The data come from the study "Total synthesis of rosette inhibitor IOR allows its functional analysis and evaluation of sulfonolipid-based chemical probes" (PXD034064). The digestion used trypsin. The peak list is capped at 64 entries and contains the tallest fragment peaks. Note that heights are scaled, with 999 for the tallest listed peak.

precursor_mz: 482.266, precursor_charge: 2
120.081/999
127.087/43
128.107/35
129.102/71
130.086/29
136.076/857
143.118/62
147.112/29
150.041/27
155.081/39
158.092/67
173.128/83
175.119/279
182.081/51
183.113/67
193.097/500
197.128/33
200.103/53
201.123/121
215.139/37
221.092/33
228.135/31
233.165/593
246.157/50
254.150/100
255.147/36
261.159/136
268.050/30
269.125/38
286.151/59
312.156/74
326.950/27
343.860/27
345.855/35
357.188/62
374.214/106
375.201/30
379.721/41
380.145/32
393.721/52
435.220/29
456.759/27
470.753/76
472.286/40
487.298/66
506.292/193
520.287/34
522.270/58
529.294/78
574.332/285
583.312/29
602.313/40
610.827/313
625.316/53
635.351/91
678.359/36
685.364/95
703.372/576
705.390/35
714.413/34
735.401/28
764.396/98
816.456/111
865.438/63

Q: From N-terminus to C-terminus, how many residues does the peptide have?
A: It has 8 residues.

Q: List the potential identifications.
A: FLESIAQR (0.99)

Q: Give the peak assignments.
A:
120.081 → imm. F
158.092 → y_1-NH3
173.128 → int(SI-CO)
175.119 → y_1
183.113 → int(SI-H2O)
200.103 → int(AQ)
201.123 → int(SI)
233.165 → a_2
261.159 → b_2
286.151 → y_2-NH3
357.188 → y_3-NH3
374.214 → y_3
487.298 → y_4
574.332 → y_5
685.364 → y_6-H2O
703.372 → y_6
816.456 → y_7

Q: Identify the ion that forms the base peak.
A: m/z 120.081 is due to imm. F, that is, the immonium ion of phenylalanine.

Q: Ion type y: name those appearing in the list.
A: y1, y3, y4, y5, y6 and y7.

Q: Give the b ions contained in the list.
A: b2.

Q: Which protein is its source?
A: Agenet-like domain-containing protein (PTSG_05851, F2UCZ2, Salpingoeca rosetta), residues 205 to 212.